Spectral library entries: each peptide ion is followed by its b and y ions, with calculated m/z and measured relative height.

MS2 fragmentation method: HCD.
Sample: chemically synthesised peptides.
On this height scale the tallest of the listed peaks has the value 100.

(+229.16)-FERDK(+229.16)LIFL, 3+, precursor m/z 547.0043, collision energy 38
[862.596, 36] [y5] [777.409, 14] [b4] [680.921, 26] [b7++] [631.887, 19] [y8++] [624.379, 29] [b6++] [567.366, 36] [y7++] [506.281, 33] [b2] [389.208, 100] [b4++] [377.239, 21] [b1] [331.695, 19] [b3++]
[279.170, 90] [y2] [132.102, 29] [y1]

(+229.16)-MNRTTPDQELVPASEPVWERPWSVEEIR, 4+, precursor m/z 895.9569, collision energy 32
[1514.783, 12] [b11] [1268.645, 19] [y21++] [1205.599, 6] [b19++] [1171.622, 19] [y9] [1141.078, 6] [b18++] [1083.553, 6] [y18++] [1048.038, 12] [b17++] [1034.018, 100] [y17++] [985.492, 6] [y16++] [950.480, 44] [b22+++]
[949.973, 44] [y15++] [885.456, 19] [b14++] [841.936, 56] [y13++] [757.895, 94] [b11++] [743.875, 19] [y11++] [708.361, 62] [b10++] [689.681, 6] [y17+++] [651.819, 38] [b9++] [587.298, 12] [b8++] [586.315, 44] [y9++]
[523.269, 69] [b7++] [175.119, 12] [y1] [159.089, 12] [imm W]

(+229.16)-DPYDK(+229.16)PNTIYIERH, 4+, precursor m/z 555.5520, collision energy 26
[931.500, 1] [y7] [833.448, 3] [b10++] [830.452, 4] [y6] [751.916, 13] [b9++] [720.340, 5] [b4] [717.368, 55] [y5] [695.374, 36] [b8++] [688.710, 4] [b13+++] [644.851, 13] [b7++] [625.670, 1] [y13+++]
[605.313, 2] [b3] [571.801, 5] [y9++] [554.305, 23] [y4] [539.303, 100] [b5++] [466.253, 1] [y7++] [442.250, 4] [b2] [441.220, 11] [y3] [415.730, 4] [y6++] [359.188, 16] [y5++] [345.197, 6] [b1]
[312.178, 3] [y2] [277.656, 4] [y4++] [156.593, 1] [y2++] [156.077, 4] [y1]

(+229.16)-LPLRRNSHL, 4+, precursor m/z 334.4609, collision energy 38
[709.492, 1] [b4] [553.391, 6] [b3] [533.838, 8] [b7++] [496.791, 4] [y8++] [490.322, 4] [b6++] [440.307, 3] [b2] [433.300, 4] [b5++] [391.723, 2] [y6++] [356.228, 5] [b7+++] [355.250, 5] [b4++]
[343.254, 100] [b1] [327.217, 5] [b6+++] [289.203, 8] [b5+++] [269.161, 4] [y2] [132.102, 15] [y1]

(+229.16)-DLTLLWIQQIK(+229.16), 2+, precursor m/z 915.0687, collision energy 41
[1371.856, 2] [y9] [1340.778, 2] [b9] [1270.808, 2] [y8] [1212.719, 5] [b8] [1157.724, 7] [y7] [1084.660, 11] [b7] [1044.640, 16] [y6] [971.576, 29] [b6] [858.561, 19] [y5] [785.497, 100] [b5]
[745.477, 29] [y4] [672.413, 100] [b4] [617.418, 23] [y3] [559.329, 98] [b3] [489.360, 31] [y2] [458.281, 41] [b2] [376.276, 58] [y1] [345.197, 77] [b1]